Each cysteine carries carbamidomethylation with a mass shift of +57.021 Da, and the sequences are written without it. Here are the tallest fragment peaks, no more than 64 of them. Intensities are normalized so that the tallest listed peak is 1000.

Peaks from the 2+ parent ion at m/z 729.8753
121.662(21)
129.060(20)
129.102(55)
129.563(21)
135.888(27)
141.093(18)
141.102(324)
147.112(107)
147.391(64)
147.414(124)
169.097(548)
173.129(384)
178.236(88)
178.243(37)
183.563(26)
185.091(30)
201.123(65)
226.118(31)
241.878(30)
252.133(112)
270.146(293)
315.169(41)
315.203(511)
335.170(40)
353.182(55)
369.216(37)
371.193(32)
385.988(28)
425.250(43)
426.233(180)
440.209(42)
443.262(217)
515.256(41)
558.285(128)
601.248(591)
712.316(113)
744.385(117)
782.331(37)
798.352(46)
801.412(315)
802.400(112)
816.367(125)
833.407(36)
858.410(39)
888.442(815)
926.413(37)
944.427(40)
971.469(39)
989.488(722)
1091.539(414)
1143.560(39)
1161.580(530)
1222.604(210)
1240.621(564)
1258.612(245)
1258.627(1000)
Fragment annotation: y1 at 147.112 | y3 at 315.203 | y4 at 443.262 | y5 at 558.285 | y7 at 744.385 | y8 at 801.412 | y9 at 888.442 | y10 at 989.488 | y12 at 1161.580 | y13 at 1258.627 | b2 at 201.123 | b4 at 369.216 | b9 at 802.400 | y1-H2O at 129.102 | y4-H2O at 425.250 | y4-NH3 at 426.233 | y10-H2O at 971.469 | y12-H2O at 1143.560 | y13-H2O at 1240.621 | a2 at 173.129 | int. PA-CO at 141.102 | int. PA at 169.097 | int. QP at 226.118 | int. PAT-H2O at 252.133 | int. PAT at 270.146 | int. PATT at 371.193
Sequences that fit: {"SLPATTSGSVDQPAK": "almost certain"}
Modified residues: none
Precursor error: -0.1 ppm
Intensity explained: 73%
Backbone bonds with an ion: 12 of 14
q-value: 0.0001
From protein: E3 ubiquitin-protein ligase CBL (LOC113505180, A0A7E5WTE5)
Location: 821-835
Species: Trichoplusia ni
Observed mass: 1457.736 Da

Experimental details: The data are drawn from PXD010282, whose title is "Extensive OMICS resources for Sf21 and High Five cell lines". Species in the dataset: Spodoptera frugiperda and Trichoplusia ni. Conditions of this sample: strain: High Five; material: cells; extract: tryptic peptides, high pH reversed-phase prefractionated; method: MaxQuant Andromeda peak list, HCD FTMS. Enzyme used for proteolysis: trypsin. Peaks come from MaxQuant's processed lists, in which most multiply charged fragments are given as 1+.